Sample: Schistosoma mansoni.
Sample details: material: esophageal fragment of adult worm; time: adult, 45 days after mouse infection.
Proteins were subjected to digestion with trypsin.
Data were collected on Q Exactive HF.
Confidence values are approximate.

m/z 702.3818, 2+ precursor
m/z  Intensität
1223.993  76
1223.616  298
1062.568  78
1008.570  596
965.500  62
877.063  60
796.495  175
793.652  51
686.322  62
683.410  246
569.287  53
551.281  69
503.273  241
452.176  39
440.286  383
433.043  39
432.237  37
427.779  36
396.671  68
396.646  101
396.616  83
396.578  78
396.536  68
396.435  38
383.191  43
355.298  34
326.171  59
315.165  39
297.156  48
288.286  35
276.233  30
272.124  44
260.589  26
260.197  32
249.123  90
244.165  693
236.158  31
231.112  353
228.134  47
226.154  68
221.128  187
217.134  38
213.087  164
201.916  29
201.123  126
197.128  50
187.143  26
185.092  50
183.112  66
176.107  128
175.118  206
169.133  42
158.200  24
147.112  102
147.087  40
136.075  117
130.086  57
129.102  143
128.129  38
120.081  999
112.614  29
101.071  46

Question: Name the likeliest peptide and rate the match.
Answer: FTFPDIGSVPVPK
Confidence: 0.99
Other possibilities: none

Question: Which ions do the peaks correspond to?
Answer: {"147.112": "y1", "244.165": "y2", "440.286": "y4", "683.410": "y7", "796.495": "y8", "1008.570": "y10", "249.123": "b2", "129.102": "y1-H2O", "130.086": "y1-NH3", "226.154": "y2-H2O", "231.112": "b2-H2O", "221.128": "a2", "169.133": "int. VP-CO", "185.092": "int. PD-CO", "197.128": "int. VP", "213.087": "int. PD", "326.171": "int. PDI", "383.191": "int. PDIG", "120.081": "immonium F"}

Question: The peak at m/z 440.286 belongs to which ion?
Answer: At m/z 440.286 the ion is y4, which denotes the last 4 residues (PVPK), charge 1+.

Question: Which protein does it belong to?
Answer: WH2 domain-containing protein (A0A5K4EZQ8), residues 416 to 428.

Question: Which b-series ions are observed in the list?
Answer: b2.

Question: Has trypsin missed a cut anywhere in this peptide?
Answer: No, none.